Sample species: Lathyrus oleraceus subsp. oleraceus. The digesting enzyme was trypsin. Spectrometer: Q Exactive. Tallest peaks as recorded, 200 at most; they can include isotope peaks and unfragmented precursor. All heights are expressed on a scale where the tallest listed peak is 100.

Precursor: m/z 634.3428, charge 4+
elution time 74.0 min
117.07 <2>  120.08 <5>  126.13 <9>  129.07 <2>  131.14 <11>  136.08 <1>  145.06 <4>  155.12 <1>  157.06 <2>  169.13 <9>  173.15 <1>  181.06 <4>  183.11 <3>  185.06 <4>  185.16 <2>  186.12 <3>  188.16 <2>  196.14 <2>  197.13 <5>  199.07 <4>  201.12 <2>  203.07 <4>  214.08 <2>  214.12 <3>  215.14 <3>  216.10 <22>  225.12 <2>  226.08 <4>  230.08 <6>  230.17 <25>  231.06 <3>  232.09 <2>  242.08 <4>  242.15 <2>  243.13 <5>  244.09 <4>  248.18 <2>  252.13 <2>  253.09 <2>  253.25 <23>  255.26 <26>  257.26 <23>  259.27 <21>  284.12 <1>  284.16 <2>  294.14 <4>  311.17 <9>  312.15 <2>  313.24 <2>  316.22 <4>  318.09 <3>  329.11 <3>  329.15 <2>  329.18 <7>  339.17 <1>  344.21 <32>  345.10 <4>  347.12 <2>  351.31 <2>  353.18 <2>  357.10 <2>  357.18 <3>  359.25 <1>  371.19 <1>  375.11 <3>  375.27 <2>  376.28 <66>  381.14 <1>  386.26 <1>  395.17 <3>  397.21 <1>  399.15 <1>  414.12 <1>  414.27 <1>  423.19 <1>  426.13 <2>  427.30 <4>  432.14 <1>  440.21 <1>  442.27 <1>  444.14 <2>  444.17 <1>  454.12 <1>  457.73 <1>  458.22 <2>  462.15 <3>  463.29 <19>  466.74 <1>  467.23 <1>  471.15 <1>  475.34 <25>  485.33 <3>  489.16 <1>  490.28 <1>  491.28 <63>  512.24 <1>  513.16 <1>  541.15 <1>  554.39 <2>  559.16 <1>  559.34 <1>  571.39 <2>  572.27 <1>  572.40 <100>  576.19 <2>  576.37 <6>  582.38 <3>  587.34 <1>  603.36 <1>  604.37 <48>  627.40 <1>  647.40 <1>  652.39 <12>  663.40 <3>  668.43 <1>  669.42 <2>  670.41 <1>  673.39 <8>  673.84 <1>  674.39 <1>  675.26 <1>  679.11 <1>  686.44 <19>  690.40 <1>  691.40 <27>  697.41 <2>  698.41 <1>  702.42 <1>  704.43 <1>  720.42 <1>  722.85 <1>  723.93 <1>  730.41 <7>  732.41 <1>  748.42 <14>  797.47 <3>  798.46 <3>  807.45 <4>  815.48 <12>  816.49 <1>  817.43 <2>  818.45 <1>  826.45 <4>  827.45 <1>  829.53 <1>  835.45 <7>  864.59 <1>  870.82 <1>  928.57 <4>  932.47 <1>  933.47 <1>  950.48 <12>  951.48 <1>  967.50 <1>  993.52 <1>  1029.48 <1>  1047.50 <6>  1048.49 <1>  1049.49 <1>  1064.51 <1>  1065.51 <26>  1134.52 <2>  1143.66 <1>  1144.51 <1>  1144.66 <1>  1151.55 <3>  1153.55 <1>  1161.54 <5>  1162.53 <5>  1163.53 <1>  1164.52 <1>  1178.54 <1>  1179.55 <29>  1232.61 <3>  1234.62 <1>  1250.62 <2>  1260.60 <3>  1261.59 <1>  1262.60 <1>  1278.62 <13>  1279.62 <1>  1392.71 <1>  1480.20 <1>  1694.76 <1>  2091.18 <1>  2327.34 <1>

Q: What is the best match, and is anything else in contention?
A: [+229.1629]-NFLSGSDDNVISQIENPVK[+229.1629]
Probability correct: 99%

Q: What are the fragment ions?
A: 572.40 is y3, 376.28 is y1, 491.28 is b2, 604.37 is b3, 344.21 is b1, 1179.55 is b9, 691.40 is b4, 1065.51 is b8, 475.34 is y2, 230.17 is intact tag, 216.10 is SQ internal, 463.29 is a2, 686.44 is y4, 748.42 is b5, 1278.62 is b10, 950.48 is b7, 815.48 is y5, 131.14 is reporter ion, 169.13 is PV-CO internal, 311.17 is NPV internal, 126.13 is reporter ion, 673.39 is b4-H2O, 329.18 is ISQ internal, 835.45 is b6, 730.41 is b5-H2O, 576.37 is a3, 230.08 is DN internal, 1047.50 is b8-H2O, 197.13 is PV internal, 1162.53 is b9-NH3, 120.08 is imm. F, 1161.54 is b9-H2O, 243.13 is IE internal, 316.22 is a1, 145.06 is SG internal, 226.08 is EN-H2O internal, 807.45 is a6, 928.57 is y6, 185.06 is SD-H2O internal, 203.07 is SD internal, 345.10 is DDN internal, 244.09 is EN internal, 663.40 is a4, 186.12 is NV-CO internal, 798.46 is y5-NH3, 318.09 is SDD internal, 231.06 is DD internal, 1260.60 is b10-H2O, 357.18 is IEN internal, 1151.55 is a9, 214.12 is NV internal, 183.11 is LS-H2O internal, 797.47 is y5-H2O, 375.11 is GSDD internal, 215.14 is IE-CO internal, 329.15 is DNV internal, 201.12 is LS internal, 669.42 is y4-NH3, 225.12 is IE-H2O internal, 554.39 is y3-H2O, 347.12 is SGSD internal, 1250.62 is a10, 214.08 is SGS-H2O internal, 242.15 is QI internal, 817.43 is b6-H2O, 458.22 is SQIE internal, 117.07 is SG-CO internal, 353.18 is QIE-H2O internal, 232.09 is SGS internal, 339.17 is IEN-H2O internal, 359.25 is y1-NH3, 371.19 is QIE internal, 932.47 is b7-H2O, 1143.66 is y8, 442.27 is ISQI internal, 440.21 is ENPV internal, 432.14 is SDDN internal, 444.17 is DDNV internal, 587.34 is b3-NH3, 720.42 is a5, 668.43 is y4-H2O, 1048.49 is b8-H2O iso1, 670.41 is y4-NH3 iso1, 1163.53 is b9-NH3 iso1, 674.39 is b4-H2O iso1, 951.48 is b7 iso1, 933.47 is b7-H2O iso1, 1279.62 is b10 iso1, 1144.66 is y8 iso1, 816.49 is y5 iso1